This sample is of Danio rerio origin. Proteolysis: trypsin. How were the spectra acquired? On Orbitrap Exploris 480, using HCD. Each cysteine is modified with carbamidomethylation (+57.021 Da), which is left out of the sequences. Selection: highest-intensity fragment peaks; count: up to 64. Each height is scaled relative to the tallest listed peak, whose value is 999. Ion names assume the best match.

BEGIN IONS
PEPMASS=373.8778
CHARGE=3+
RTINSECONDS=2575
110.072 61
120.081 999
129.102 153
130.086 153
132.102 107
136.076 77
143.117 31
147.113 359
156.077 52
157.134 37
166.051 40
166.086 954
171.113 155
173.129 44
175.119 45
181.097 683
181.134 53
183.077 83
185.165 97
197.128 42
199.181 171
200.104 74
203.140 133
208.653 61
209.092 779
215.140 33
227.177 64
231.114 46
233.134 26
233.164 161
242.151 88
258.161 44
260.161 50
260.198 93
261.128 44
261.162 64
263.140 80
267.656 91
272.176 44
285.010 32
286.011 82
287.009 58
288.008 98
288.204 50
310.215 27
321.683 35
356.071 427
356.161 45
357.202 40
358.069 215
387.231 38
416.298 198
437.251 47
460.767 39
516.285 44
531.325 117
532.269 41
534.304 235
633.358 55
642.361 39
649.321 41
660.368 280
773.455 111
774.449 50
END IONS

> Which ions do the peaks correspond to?
147.113 = y1 | 416.298 = y3 | 208.653 = y3(2+) | 531.325 = y4 | 660.368 = y5 | 773.455 = y6 | 387.231 = y6(2+) | 460.767 = y7(2+) | 200.104 = b2 | 129.102 = y1-18 | 130.086 = y1-17 | 642.361 = y5-18 | 321.683 = y5-18(2+) | 516.285 = y8-17(2+) | 183.077 = b2-17 | 120.081 = immonium F

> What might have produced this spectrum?
1. AQFLEDIRK [0.98]

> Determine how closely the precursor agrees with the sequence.
Referenced to the computed m/z of 373.8767, the error is +2.8 ppm.

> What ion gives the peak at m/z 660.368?
Peak m/z 660.368 -> y5: the last 5 residues (EDIRK), charge 1+.

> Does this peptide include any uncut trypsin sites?
1 (after R8).